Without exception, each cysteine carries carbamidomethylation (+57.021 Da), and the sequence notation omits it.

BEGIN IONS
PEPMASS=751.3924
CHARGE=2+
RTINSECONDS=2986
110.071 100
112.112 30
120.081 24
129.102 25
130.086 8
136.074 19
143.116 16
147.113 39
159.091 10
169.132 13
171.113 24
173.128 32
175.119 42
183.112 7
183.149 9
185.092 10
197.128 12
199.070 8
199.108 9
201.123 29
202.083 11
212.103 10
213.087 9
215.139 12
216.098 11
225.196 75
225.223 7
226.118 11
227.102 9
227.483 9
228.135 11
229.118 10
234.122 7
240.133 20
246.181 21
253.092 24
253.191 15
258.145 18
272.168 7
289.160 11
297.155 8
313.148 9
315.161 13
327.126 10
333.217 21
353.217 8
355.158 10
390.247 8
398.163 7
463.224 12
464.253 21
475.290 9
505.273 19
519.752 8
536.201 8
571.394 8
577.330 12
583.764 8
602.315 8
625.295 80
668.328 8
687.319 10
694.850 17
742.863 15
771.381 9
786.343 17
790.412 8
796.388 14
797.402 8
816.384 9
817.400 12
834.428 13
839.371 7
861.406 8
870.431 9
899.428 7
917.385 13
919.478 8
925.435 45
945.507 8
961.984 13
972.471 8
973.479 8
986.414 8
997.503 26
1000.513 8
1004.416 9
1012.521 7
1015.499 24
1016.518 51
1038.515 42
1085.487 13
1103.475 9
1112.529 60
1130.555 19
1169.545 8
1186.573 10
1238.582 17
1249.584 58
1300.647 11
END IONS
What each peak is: 147.113 y1 +K, 246.181 y2 +V, 333.217 y3 +S, 464.253 y4 +M, 577.330 y5 +L, 834.428 y7 +QE, 997.503 y8 +Y, 1112.529 y9 +D, 1249.584 y10 +H, 625.295 y10^2, 253.191 b2 +(+26)-LL, 390.247 b3 +H, 505.273 b4 +D, 668.328 b5 +Y, 796.388 b6 +Q, 925.435 b7 +E, 463.224 b7^2, 1038.515 b8 +L, 1169.545 b9 +M, 129.102 y1-18, 130.086 y1-17, 817.400 y7-17, 1238.582 b10-18, 112.112 a1, 225.196 a2, 742.863 parent-17^2, 253.092 internal HD, 110.071 H immonium, 136.074 Y immonium
Sequences that fit:
  (+26)-LLHDYQELMSVK: moderate

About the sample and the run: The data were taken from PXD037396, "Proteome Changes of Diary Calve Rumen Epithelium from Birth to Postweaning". The sample analysed here came from Bos taurus. Sample details: strain: Holstein; material: rumen epithelium. Enzyme used for proteolysis: trypsin. How were the spectra acquired? On Q Exactive HF, using HCD.